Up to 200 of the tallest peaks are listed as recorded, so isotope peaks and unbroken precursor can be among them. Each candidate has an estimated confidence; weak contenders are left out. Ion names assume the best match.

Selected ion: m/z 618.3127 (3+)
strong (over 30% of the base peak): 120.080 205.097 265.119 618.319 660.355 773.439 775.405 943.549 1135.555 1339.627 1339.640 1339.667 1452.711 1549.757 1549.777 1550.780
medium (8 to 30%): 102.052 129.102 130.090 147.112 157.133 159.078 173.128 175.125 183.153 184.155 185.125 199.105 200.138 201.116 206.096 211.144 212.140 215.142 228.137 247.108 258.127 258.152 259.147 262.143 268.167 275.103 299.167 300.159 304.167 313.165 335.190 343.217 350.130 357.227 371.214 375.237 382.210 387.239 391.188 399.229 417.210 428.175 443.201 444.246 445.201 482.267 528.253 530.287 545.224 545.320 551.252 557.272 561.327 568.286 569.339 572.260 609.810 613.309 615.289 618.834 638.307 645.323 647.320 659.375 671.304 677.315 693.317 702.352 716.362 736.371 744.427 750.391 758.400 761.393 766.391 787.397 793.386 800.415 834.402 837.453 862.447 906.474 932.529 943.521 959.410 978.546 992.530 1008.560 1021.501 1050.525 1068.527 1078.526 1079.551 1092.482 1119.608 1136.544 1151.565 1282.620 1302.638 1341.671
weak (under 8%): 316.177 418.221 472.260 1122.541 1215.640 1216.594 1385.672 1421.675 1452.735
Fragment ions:
m/z 147.112: y1
m/z 335.190: y3
m/z 482.267: y4
m/z 645.323: y5
m/z 716.362: y6
m/z 787.397: y7
m/z 1021.501: y9
m/z 1078.526: y10
m/z 1135.555: y11
m/z 568.286: y11^2
m/z 1282.620: y12
m/z 1339.640: y13
m/z 1452.711: y14
m/z 1549.777: y15
m/z 205.097: b2
m/z 304.167: b3
m/z 775.405: b8
m/z 129.102: y1-H2O
m/z 766.391: y15-H2O^2
m/z 618.319: p^3
m/z 268.167: internal PLG
m/z 443.201: internal HAAY
m/z 120.080: immonium F
m/z 1550.780: y15 M+1
Putative IDs:
#1 FGVPLGFGGPHAAYFSTK [near certain]
Mods: none
Elemental formula: C90H125N21O22
Calculated monoisotopic mass: 1851.9308 Da
Share of listed intensity explained: 26%
Cleavages seen: 14 of 17
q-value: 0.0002
Neutral mass: 1851.916 Da

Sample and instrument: Digestion enzyme: trypsin. Spectra from Orbitrap Fusion.